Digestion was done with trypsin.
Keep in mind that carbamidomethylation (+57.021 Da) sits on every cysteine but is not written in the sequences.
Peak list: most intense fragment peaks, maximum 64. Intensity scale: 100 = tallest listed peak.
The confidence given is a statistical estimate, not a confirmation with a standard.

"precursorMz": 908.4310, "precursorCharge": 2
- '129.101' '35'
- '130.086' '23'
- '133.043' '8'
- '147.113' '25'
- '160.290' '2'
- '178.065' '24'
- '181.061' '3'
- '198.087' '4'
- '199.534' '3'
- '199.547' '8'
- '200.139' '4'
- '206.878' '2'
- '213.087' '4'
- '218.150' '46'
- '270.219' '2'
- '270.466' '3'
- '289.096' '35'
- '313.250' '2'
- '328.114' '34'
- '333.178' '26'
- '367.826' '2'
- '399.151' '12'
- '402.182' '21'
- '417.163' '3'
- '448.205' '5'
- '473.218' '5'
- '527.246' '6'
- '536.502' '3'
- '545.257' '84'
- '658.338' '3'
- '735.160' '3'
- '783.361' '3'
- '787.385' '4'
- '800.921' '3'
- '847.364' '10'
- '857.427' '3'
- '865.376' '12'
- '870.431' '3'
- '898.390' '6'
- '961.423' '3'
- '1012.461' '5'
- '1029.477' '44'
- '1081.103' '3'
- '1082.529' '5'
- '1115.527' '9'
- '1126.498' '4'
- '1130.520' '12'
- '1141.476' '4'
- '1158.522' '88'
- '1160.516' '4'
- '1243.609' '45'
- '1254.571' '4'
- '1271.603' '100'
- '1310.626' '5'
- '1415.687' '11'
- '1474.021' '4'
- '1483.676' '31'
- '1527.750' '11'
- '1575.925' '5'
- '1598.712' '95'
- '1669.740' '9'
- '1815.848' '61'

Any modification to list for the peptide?
No modification to report.

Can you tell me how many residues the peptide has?
16 residues.

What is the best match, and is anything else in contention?
CQLAIDRGDELPDDAK
ID confidence: 0.99

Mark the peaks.
* 129.101 = y(1)-18
* 130.086 = y(1)-17
* 133.043 = a(1)
* 147.113 = y(1)
* 200.139 = y(2)-18
* 213.087 = int PD
* 218.150 = y(2)
* 289.096 = b(2)
* 328.114 = int PDD
* 333.178 = y(3)
* 399.151 = int PDDA
* 402.182 = b(3)
* 448.205 = y(4)
* 473.218 = b(4)
* 527.246 = y(5)-18
* 545.257 = y(5)
* 658.338 = y(6)
* 787.385 = y(7)
* 857.427 = b(7)
* 1012.461 = b(9)-17
* 1029.477 = b(9)
* 1115.527 = y(10)
* 1130.520 = a(10)
* 1158.522 = b(10)
* 1243.609 = a(11)
* 1254.571 = b(11)-17
* 1271.603 = b(11)
* 1483.676 = b(13)
* 1527.750 = y(14)
* 1598.712 = b(14)
* 1669.740 = b(15)
* 1815.848 = prec

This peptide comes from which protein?
Basement membrane-specific heparan sulfate proteoglycan core protein (A0A5K4F322), residues 1294 to 1309 (other genes whose proteins hold it: 1).